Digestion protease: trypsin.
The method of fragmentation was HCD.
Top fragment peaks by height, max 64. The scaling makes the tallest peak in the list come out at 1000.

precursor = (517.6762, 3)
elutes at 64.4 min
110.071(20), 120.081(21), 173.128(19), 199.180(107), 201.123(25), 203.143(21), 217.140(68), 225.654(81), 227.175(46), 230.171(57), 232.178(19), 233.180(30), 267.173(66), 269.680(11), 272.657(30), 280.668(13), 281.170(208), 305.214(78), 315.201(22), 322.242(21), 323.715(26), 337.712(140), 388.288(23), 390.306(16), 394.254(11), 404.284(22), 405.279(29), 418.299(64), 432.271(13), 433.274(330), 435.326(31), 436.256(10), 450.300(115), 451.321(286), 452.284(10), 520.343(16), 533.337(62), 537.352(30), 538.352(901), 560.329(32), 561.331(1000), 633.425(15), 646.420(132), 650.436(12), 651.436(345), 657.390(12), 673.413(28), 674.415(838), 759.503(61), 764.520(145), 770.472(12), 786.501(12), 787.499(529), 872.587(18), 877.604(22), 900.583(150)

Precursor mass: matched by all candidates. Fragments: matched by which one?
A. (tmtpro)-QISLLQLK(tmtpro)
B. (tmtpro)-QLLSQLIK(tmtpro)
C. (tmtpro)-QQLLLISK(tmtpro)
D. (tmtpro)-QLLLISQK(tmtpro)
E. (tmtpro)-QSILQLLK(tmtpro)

C = (tmtpro)-QQLLLISK(tmtpro). b and y ions that find a matching peak: 2 for A, 2 for B, 11 for C, 2 for D and 2 for E.

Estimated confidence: firm, 99%
Peak labels: 451.32 [y1], 538.35 [y2], 269.68 [y2 2+], 651.44 [y3], 764.52 [y4], 877.60 [y5], 433.27 [b1], 561.33 [b2], 674.42 [b3], 787.50 [b4], 900.58 [b5], 520.34 [y2-H2O], 633.43 [y3-H2O], 657.39 [b3-NH3], 770.47 [b4-NH3], 405.28 [a1], 533.34 [a2], 646.42 [a3], 759.50 [a4], 872.59 [a5], 173.13 [internal-IS-CO], 199.18 [internal-LL-CO], 201.12 [internal-IS], 227.18 [internal-LL], 305.21 [tag ion]